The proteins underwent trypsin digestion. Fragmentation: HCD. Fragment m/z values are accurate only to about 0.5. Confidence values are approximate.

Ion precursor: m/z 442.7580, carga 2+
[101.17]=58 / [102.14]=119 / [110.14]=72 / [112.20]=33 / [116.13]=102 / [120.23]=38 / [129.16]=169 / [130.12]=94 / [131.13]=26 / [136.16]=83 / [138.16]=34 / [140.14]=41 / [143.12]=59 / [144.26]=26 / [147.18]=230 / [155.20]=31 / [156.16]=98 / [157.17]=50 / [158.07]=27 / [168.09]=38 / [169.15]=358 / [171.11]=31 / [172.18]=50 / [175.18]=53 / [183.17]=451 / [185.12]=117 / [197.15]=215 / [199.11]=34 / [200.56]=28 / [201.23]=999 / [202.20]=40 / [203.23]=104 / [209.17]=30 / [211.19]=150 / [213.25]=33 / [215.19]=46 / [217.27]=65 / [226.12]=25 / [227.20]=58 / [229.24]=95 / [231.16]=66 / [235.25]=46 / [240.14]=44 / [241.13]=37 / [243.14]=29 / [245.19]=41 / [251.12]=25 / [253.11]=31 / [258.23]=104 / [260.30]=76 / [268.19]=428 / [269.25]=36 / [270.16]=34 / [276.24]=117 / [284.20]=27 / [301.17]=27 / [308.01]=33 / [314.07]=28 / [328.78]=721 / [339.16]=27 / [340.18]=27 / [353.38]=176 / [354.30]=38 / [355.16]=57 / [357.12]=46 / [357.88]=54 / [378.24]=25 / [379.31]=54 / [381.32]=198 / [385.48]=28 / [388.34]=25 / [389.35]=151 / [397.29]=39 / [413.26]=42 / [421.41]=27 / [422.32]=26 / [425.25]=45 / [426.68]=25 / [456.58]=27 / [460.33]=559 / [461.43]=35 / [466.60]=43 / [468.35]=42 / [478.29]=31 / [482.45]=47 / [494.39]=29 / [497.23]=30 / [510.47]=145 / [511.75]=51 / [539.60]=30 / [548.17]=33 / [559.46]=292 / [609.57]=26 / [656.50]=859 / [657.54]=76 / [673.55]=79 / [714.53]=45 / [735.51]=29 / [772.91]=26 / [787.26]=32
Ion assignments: a1 102.14, y1-H2O 129.16, y1 147.18, a2 201.23, b2-H2O 211.19, b2 229.24, y2-H2O 258.23, y2 276.24, y6^2 328.78, y3 389.35, b4 425.25, y4 460.33, y4 iso1 461.43, y5 559.46, y6 656.50, y6 iso1 657.54
Hits:
1) EVPVAIEK: 0.99
PTMs: none
Elemental formula: C40H69N9O13
Calculated mass: 883.5015 Da
Protein: Small ribosomal subunit protein uS5 (rpsE, Q9RSL1)
Residues: 61-68